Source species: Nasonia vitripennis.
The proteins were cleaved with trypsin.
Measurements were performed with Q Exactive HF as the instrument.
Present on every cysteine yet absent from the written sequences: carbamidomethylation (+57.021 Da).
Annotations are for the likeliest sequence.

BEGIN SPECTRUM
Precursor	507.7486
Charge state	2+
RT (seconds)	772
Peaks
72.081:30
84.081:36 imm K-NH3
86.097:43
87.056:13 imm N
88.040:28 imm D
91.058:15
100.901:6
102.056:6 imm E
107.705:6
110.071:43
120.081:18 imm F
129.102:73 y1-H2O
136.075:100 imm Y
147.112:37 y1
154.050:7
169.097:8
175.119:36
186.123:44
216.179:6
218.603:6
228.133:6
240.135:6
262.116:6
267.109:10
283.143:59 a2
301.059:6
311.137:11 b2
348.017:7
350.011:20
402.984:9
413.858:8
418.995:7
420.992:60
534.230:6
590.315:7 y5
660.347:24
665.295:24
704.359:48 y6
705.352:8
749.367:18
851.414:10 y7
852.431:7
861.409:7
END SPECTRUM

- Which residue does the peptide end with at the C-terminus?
  K, that is, lysine.

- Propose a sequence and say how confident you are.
  YFNEDAKK (high)

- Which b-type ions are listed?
  b2.